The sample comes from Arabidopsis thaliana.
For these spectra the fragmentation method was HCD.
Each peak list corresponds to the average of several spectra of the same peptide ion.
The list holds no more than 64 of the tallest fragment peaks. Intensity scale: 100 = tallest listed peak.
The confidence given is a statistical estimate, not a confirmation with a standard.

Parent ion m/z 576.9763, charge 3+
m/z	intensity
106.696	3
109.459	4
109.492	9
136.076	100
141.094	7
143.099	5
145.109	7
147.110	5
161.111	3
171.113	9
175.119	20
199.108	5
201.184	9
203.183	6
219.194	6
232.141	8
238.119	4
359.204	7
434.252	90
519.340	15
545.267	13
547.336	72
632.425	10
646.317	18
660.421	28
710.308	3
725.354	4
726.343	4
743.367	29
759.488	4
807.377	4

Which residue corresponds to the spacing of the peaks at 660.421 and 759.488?
The spacing of 99.067 matches valine (V), whose residue mass is 99.068.

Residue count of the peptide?
12 residues.

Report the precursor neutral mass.
The m/z less the proton mass (1.00728), all multiplied by 3, is 1727.907 Da.

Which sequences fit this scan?
1) [+304.2054]-ELIVYPTGETM[+15.9949]R, 99%

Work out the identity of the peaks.
136.076 imm Y, 171.113 int(PT-CO), 175.119 y1, 199.108 int(PT), 359.204 y3-CH4SO, 434.252 b1, 519.340 a2, 545.267 y5-CH4SO, 547.336 b2, 632.425 a3, 646.317 y6-CH4SO, 660.421 b3, 710.308 y6, 743.367 y7-CH4SO, 759.488 b4

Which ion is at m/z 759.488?
Peak at m/z 759.488, assigned b4: the first 4 residues (ELIV), charge 1+.

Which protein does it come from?
GDSL esterase/lipase ESM1 (ESM1, Q9LJG3), residues 355 to 366.

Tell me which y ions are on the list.
y1 and y6.